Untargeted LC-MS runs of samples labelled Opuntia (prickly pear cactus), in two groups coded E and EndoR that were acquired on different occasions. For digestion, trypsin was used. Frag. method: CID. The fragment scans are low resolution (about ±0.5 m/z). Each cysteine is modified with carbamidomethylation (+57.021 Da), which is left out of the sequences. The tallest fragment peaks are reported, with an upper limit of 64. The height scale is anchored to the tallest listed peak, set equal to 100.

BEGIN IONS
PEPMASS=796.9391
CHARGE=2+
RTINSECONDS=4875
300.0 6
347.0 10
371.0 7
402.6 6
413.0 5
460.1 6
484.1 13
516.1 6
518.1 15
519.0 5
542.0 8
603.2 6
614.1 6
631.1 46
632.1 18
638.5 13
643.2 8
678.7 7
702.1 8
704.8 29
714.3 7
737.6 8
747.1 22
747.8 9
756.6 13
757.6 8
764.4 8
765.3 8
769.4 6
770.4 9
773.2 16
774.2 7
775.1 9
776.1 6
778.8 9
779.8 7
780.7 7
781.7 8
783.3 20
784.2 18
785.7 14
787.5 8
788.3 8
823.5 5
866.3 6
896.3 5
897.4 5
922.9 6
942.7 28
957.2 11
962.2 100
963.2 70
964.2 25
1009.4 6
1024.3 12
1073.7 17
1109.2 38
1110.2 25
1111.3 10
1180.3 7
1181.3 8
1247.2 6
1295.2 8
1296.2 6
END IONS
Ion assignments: [(347.0, "y3"), (460.1, "y4"), (962.2, "y8"), (1109.2, "y9"), (704.8, "y12^2"), (413.0, "b4"), (484.1, "b5"), (631.1, "b6"), (614.1, "b6-NH3"), (603.2, "a6"), (632.1, "b6 isotope"), (963.2, "y8 isotope"), (1110.2, "y9 isotope")]
Peptide call: LALDAFPYELIATR (99%)
Modified residues: none
Precursor error: +1.7 ppm
Bonds covered: 6 of 13
Observed mass: 1591.864 Da
Cleavage: one end was not made by the enzyme
Residues the ladder does not order: L1-A2, L3-D4, P7-L10, A12-R14